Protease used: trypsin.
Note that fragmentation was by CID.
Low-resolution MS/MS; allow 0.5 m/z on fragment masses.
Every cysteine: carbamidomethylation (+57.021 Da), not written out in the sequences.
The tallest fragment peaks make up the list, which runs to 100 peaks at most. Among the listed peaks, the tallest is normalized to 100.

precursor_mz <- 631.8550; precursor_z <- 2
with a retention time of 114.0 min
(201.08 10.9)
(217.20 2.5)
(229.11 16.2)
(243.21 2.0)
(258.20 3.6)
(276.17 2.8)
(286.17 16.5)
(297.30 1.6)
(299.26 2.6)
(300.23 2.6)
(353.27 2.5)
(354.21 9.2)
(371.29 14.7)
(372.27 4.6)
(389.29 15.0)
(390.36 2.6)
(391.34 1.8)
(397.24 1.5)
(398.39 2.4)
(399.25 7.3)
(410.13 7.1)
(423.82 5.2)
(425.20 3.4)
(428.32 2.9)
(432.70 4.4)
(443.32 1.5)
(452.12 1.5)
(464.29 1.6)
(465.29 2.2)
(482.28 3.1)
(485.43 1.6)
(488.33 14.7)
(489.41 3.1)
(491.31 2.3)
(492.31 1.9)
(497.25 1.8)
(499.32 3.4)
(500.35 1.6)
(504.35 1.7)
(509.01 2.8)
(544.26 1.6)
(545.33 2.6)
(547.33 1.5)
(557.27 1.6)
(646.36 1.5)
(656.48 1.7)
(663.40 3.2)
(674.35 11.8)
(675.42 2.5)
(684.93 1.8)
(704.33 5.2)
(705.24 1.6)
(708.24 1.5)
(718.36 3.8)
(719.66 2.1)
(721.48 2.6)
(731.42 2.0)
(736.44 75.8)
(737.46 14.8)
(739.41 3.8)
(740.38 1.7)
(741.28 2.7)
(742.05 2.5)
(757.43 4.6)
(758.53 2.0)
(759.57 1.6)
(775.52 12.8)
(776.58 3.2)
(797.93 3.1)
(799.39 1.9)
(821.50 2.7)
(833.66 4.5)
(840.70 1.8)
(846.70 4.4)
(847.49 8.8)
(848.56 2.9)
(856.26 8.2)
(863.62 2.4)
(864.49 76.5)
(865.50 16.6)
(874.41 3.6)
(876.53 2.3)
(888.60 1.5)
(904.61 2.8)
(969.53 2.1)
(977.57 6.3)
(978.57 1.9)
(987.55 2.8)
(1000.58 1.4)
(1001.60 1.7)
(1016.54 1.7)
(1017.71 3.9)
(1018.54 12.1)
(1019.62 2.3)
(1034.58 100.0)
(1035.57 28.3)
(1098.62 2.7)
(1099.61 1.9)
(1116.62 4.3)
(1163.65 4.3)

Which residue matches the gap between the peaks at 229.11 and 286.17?
Spacing 57.06 -> glycine (G), residue mass 57.02.

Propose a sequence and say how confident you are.
VEGLQFTVLEK 99%

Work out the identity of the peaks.
y2 = 276.17, y3 = 389.29, y4 = 488.33, y6 = 736.44, y7 = 864.49, y8 = 977.57, y9 = 1034.58, y10 = 1163.65, b2 = 229.11, b3 = 286.17, b4 = 399.25, b6 = 674.35, b7 = 775.52, b8 = 874.41, b9 = 987.55, b10 = 1116.62, y6-H2O = 718.36, y7-NH3 = 847.49, b7-H2O = 757.43, b9-H2O = 969.53, b10-H2O = 1098.62, a2 = 201.08, a5 = 499.32, a4 or y3-H2O = 371.29, y3 iso1 = 390.36, b6 iso1 = 675.42, y6 iso1 = 737.46, b7-H2O iso1 = 758.53, b7 iso1 = 776.58, y7-NH3 iso1 = 848.56, y7 iso1 = 865.50, y8 iso1 = 978.57, y9 iso1 = 1035.57

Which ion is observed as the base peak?
m/z 1034.58 corresponds to y9, i.e. the last 9 residues (GLQFTVLEK), charge 1+.

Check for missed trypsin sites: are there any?
None present.

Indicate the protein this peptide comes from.
GNAT family N-acetyltransferase (B9G79_01600, A0A1Z3N4F0, Bdellovibrio bacteriovorus), residues 162 to 172.